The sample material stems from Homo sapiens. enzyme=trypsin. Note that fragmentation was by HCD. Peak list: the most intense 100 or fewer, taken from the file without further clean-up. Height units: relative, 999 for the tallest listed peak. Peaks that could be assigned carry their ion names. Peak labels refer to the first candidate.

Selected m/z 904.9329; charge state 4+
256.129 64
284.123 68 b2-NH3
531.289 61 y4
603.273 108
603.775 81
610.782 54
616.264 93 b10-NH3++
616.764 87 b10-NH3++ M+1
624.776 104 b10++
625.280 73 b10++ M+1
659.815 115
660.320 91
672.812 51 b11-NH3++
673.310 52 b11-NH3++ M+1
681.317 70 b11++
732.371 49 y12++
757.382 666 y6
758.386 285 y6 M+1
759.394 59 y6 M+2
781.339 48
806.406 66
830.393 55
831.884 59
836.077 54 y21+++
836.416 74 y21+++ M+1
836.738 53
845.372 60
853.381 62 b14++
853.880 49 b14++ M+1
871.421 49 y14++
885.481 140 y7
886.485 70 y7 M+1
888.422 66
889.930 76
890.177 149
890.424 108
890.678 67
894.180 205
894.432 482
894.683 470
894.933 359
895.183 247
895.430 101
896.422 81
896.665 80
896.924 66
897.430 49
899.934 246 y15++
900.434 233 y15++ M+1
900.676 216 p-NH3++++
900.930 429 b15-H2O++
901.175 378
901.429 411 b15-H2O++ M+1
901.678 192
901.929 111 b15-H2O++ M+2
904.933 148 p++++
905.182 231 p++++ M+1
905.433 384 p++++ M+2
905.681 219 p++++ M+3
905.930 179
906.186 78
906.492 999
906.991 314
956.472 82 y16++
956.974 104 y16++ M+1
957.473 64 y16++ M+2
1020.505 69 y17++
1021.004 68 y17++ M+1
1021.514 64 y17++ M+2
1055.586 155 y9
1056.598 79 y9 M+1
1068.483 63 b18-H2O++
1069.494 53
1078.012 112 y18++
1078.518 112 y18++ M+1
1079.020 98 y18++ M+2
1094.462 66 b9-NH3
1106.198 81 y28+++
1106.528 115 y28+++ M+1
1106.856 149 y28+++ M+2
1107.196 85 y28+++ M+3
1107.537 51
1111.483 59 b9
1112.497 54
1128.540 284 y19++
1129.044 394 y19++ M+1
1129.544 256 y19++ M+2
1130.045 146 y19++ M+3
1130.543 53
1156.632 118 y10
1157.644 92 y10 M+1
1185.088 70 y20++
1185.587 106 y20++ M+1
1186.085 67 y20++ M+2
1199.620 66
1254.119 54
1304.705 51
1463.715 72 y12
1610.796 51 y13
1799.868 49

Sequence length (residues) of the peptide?
30 residues long.

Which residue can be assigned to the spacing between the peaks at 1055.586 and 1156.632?
That is a gap of 101.046, so it matches threonine (T) (residue mass 101.048).

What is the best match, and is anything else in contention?
[Carbamyl]-KEGSTHNWQHITDQIGMFC[Carbamidomethyl]FTGLKPEQVER - 99%

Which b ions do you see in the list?
b9, b10, b11 and b14.

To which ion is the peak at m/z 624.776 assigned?
The ion at m/z 624.776 is b10++, corresponding to the first 10 residues (KEGSTHNWQH), charge 2+.